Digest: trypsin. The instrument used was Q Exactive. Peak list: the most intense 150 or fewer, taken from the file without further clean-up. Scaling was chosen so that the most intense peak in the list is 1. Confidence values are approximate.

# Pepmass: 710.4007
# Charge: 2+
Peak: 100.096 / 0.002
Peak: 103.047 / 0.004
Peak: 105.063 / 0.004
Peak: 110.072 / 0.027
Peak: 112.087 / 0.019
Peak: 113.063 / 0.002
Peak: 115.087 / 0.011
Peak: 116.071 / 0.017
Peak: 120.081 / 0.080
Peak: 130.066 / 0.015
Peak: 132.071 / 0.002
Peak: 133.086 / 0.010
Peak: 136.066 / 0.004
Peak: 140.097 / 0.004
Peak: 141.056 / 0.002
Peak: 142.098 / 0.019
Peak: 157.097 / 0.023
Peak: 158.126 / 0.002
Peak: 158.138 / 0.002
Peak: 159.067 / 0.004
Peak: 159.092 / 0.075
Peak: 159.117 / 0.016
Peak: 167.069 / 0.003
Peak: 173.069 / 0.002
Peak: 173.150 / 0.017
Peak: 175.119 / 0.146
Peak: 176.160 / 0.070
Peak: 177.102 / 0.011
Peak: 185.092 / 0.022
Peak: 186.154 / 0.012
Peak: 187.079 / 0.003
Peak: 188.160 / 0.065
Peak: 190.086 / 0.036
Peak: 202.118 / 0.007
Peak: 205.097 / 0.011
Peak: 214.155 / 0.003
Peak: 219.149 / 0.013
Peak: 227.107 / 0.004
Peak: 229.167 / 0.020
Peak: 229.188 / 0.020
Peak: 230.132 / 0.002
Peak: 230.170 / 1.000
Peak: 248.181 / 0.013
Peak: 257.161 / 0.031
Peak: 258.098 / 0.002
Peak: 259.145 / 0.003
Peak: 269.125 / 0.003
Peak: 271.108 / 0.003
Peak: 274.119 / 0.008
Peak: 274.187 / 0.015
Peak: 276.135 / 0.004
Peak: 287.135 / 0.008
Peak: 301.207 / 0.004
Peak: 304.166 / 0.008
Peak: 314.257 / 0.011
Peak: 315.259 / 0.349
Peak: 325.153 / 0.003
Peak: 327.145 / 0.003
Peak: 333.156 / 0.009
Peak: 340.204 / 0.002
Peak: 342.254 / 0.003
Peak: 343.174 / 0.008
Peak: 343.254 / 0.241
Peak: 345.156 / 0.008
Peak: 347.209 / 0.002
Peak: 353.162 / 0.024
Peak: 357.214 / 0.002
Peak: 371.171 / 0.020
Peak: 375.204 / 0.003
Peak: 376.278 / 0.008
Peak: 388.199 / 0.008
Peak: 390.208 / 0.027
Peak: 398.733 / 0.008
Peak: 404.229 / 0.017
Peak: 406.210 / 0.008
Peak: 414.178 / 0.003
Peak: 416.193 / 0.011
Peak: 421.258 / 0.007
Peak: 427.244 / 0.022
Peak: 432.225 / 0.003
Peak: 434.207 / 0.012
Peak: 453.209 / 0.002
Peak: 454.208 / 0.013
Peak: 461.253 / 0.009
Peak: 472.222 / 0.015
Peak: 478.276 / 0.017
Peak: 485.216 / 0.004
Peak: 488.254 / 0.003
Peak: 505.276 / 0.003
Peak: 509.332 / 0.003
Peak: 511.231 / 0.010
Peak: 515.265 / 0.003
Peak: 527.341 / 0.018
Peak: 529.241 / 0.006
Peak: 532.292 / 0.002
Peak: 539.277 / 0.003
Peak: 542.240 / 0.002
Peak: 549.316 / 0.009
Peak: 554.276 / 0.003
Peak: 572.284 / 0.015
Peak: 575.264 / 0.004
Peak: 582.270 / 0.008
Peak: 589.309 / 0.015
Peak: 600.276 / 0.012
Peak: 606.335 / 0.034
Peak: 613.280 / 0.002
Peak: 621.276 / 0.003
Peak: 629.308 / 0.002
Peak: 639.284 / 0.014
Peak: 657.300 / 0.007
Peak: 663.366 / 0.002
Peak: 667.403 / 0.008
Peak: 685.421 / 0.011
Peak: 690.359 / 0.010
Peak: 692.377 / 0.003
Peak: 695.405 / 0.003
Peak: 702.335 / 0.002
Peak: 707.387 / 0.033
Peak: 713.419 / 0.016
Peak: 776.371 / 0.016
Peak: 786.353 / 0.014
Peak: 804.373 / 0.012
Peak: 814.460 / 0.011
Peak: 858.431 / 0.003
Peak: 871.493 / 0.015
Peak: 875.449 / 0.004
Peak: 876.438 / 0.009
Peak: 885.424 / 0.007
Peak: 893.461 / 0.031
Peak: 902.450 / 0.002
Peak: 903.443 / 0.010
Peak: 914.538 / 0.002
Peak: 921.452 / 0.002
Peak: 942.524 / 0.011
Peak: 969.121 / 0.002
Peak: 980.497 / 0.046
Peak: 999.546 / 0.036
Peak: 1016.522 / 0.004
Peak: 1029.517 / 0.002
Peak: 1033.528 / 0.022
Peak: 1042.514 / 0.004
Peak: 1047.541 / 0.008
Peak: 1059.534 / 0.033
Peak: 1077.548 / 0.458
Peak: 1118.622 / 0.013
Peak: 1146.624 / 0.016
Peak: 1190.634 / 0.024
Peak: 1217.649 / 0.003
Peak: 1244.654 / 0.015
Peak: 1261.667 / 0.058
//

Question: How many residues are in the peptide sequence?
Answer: Number of residues: 11.

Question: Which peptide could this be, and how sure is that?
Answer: [TMT6plex]-IPSWTGAGFVR [very high, 99%]

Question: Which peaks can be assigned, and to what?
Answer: immonium R-NH3 = 112.09 | immonium F = 120.08 | internal PS-CO = 157.10 | immonium W = 159.09 | y1 = 175.12 | internal GF-CO = 177.10 | internal PS = 185.09 | internal GF = 205.10 | intact tag = 230.17 | y2-NH3 = 257.16 | internal SW = 274.12 | y2 = 274.19 | internal AGF = 276.14 | internal TGAG = 287.14 | internal GFV = 304.17 | a1 = 315.26 | internal WTG-H2O = 327.15 | internal GAGF = 333.16 | b1 = 343.25 | internal WTG = 345.16 | internal PSW-H2O = 353.16 | internal PSW = 371.17 | internal AGFV = 375.20 | y3-NH3 = 404.23 | internal WTGA = 416.19 | y3 = 421.26 | y4-NH3 = 461.25 | internal PSWT = 472.22 | y4 = 478.28 | b3-H2O = 509.33 | b3 = 527.34 | internal PSWTG = 529.24 | y5-NH3 = 532.29 | y10^2+ = 539.28 | y5 = 549.32 | y6-NH3 = 589.31 | internal PSWTGA = 600.28 | y6 = 606.34 | a4 = 685.42 | y7-NH3 = 690.36 | b4-H2O = 695.41 | y7 = 707.39 | b4 = 713.42 | b5 = 814.46 | b6 = 871.49 | y8-H2O = 875.45 | y8-NH3 = 876.44 | y8 = 893.46 | b7 = 942.52 | y9 = 980.50 | b8 = 999.55 | y10-H2O = 1059.53 | y10 = 1077.55 | a9 = 1118.62 | b9 = 1146.62

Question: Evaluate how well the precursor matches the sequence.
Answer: Theory gives m/z 710.4009; the error is then -0.3 ppm.

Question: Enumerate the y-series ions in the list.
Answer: y1, y2, y3, y4, y5, y6, y7, y8, y9 and y10.